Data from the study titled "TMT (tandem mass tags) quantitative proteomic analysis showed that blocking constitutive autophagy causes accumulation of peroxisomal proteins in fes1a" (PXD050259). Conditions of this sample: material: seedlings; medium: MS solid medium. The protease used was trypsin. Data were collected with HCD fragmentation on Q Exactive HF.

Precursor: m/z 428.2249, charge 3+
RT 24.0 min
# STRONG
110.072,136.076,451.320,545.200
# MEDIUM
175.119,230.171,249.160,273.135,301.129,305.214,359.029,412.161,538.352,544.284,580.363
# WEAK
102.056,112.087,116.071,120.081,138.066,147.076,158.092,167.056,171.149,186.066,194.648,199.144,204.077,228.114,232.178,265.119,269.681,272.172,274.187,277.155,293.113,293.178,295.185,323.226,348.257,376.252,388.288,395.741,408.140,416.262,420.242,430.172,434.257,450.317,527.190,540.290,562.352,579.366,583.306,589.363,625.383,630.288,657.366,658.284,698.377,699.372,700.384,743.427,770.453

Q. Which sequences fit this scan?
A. HYEDLSSK[TMTpro]
P(correct): 99%

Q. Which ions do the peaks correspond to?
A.
- 102.056: immonium E
- 110.072: immonium H
- 136.076: immonium Y
- 265.119: internal YE-28
- 269.681: y2^2
- 273.135: a2
- 293.113: internal YE
- 301.129: b2
- 305.214: intact tag
- 408.140: internal YED
- 412.161: b3-18
- 430.172: b3
- 451.320: y1
- 527.190: b4-18
- 538.352: y2
- 545.200: b4
- 625.383: y3
- 630.288: a5
- 658.284: b5

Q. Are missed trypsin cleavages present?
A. No missed cleavages.

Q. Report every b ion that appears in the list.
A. b2, b3, b4 and b5.

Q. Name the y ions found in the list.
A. y1, y2 and y3.